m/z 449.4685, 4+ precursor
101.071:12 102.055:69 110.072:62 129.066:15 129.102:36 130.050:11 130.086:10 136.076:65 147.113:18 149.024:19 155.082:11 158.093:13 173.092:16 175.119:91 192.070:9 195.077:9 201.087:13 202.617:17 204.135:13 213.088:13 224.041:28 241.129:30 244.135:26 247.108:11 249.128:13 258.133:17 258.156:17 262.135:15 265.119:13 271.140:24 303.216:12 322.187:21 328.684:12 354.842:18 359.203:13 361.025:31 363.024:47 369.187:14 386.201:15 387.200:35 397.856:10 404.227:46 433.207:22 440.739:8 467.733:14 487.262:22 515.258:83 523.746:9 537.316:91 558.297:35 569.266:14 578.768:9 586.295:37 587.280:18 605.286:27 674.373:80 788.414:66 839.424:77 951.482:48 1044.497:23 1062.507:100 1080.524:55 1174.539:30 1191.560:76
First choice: TREQAEEYNHSFKR
Confidence: very high, 99%
Other contenders: n/a
PTMs: none; Monoisotopic mass: 1793.8445 Da; Mass error: +0.2 ppm; Matched intensity: 66%; Cleavages seen: 11 of 13; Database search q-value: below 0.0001; From protein: Endoribonuclease YbeY (ybeY, P46347); Stretches of unproven order: T1-R2, S11-F12
Peak identities: y1 at 175.119, y2 at 303.216, y4 at 537.316, y5 at 674.373, y6 at 788.414, y7 at 951.482, y8 at 1080.524, y9++ at 605.286, b2 at 258.156, b3 at 387.200, b4 at 515.258, b4++ at 258.133, b5 at 586.295, y1-NH3 at 158.093, y5-H2O++ at 328.684, y6-NH3++ at 386.201, y7-NH3++ at 467.733, y8-H2O at 1062.507, y9-H2O at 1191.560, b2-NH3 at 241.129, b3-H2O at 369.187, b4-H2O++ at 249.128, b5-NH3 at 569.266, a3 at 359.203, a4 at 487.262, a5 at 558.297, int. AE-CO at 173.092, int. AE at 201.087, immonium Q at 101.071, immonium E at 102.055, immonium H at 110.072, immonium Y at 136.076

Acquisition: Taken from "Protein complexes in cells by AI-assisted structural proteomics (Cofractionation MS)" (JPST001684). The sample was obtained from Bacillus subtilis subsp. subtilis str. 168. Sample conditions: strain: 168. Proteins were cut into peptides with trypsin. Instrument used: Q Exactive.